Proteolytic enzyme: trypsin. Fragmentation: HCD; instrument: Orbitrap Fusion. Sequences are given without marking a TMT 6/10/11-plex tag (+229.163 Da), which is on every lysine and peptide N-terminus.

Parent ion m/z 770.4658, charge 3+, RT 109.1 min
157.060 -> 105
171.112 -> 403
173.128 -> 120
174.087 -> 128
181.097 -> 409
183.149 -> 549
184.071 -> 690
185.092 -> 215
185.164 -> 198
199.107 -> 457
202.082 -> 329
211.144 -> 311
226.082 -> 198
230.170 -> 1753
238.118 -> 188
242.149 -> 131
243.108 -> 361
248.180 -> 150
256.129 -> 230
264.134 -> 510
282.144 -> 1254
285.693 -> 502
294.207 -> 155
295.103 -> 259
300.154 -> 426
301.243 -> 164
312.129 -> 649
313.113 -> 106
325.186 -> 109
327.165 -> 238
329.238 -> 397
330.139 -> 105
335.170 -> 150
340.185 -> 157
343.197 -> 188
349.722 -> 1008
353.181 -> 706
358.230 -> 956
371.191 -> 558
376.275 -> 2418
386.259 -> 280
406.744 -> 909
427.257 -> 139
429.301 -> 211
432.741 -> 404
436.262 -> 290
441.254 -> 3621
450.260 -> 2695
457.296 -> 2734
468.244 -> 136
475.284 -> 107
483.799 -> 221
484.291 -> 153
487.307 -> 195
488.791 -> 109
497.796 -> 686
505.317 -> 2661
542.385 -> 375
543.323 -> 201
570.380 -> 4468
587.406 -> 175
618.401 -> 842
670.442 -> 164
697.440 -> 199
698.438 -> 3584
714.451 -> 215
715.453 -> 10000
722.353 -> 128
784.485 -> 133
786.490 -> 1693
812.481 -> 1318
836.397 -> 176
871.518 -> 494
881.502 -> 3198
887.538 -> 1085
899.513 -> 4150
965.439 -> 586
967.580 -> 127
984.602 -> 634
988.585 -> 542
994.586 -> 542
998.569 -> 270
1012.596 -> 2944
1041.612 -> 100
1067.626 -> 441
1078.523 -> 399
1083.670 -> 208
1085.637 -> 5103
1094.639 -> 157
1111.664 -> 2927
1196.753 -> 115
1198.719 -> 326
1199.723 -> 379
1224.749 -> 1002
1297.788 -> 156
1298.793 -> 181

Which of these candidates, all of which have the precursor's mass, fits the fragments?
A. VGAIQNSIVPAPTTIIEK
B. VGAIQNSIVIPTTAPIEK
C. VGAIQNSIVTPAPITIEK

B

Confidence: 0.99
Peak annotations: 171.112 [PT-28 internal], 174.087 [NS-28 internal], 181.097 [PT-18 internal], 183.149 [IP-28 internal], 184.071 [NS-18 internal], 199.107 [PT internal], 202.082 [NS internal], 211.144 [IP internal], 230.170 [whole tag], 242.149 [IQ internal], 243.108 [QN internal], 282.144 [PTT-18 internal], 300.154 [PTT internal], 301.243 [a1], 312.129 [QNS-18 internal], 329.238 [b1], 330.139 [QNS internal], 340.185 [PIE internal], 358.230 [y4^2], 371.191 [PTTA internal], 376.275 [y1], 386.259 [b2], 429.301 [a3], 457.296 [b3], 468.244 [PTTAP internal], 487.307 [y2-18], 505.317 [y2], 542.385 [a4], 543.323 [y8^2], 570.380 [b4], 618.401 [y3], 670.442 [a5], 697.440 [y4-18], 698.438 [b5], 715.453 [y4], 784.485 [a6], 786.490 [y5], 812.481 [b6], 871.518 [a7], 881.502 [b7-18], 887.538 [y6], 899.513 [b7], 984.602 [a8], 988.585 [y7], 994.586 [b8-18], 1012.596 [b8], 1067.626 [y8-18], 1083.670 [a9], 1085.637 [y8], 1094.639 [b9-17], 1111.664 [b9], 1196.753 [a10], 1198.719 [y9], 1199.723 [y9 isotope], 1224.749 [b10], 1297.788 [y10], 1298.793 [y10 isotope]